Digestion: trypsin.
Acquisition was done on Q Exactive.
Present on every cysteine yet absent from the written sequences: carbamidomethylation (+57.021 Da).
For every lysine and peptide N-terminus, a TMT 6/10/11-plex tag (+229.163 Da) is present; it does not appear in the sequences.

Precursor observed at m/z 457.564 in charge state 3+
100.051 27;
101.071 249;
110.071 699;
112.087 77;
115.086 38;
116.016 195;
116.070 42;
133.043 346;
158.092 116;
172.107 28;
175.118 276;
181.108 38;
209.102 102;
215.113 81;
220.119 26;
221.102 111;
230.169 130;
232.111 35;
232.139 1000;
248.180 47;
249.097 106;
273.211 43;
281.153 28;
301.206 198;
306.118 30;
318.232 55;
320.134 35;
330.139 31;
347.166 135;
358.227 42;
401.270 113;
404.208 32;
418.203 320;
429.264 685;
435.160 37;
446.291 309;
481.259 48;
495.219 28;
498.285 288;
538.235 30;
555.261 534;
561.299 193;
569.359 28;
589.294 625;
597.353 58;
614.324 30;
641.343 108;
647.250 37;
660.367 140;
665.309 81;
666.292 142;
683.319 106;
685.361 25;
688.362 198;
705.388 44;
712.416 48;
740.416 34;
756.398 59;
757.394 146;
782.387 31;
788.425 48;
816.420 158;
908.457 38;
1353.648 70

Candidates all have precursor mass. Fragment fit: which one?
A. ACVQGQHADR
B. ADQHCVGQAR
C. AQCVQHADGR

C: AQCVQHADGR. Matched fragment ions of the b and y series: 4 for A, 2 for B and 12 for C.

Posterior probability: 0.99
Matched peaks:
101.071: Imm-Q
110.071: Imm-H
112.087: Imm-R-NH3
133.043: Imm-C(cam)
158.092: y1-NH3
175.118: y1
181.108: int(HA-CO)
209.102: int(HA)
215.113: y2-NH3
230.169: intact tag
232.139: y2
273.211: a1
301.206: b1
330.139: y3-NH3
347.166: y3
401.270: a2
418.203: y4
429.264: b2
538.235: y5-NH3
555.261: y5
561.299: a3
589.294: b3
660.367: a4
665.309: y6-H2O
666.292: y6-NH3
683.319: y6
688.362: b4
782.387: y7
788.425: a5
816.420: b5